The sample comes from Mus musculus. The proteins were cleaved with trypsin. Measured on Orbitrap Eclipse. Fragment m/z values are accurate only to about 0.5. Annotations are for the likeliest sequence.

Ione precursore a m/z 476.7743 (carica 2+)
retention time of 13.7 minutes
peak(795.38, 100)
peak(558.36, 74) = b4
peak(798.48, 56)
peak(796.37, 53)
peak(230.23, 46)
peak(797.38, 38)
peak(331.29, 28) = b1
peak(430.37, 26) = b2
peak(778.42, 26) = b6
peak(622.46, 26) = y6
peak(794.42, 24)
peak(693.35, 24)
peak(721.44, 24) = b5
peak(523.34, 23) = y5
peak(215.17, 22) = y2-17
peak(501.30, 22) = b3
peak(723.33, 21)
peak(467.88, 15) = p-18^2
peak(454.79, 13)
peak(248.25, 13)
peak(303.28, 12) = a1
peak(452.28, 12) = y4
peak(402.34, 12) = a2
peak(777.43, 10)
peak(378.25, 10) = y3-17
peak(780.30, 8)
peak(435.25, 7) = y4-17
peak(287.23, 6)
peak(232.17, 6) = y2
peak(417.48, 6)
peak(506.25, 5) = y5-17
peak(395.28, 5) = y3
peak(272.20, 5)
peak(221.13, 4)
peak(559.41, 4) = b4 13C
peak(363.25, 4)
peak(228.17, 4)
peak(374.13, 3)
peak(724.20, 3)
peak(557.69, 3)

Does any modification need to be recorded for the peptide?
Yes, as follows: a TMT 6/10/11-plex tag on the N-terminus.

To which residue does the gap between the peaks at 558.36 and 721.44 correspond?
Gap 163.08: tyrosine (Y), residue mass 163.06.

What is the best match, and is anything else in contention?
(tmt)-TVAGYGR
Probability: 0.99
Competing matches: -

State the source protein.
Ephrin type-B receptor 2 (Ephb2, P54763), residues 512 to 518.

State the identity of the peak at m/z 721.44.
m/z 721.44: b5, the first 5 residues (TVAGY), charge 1+.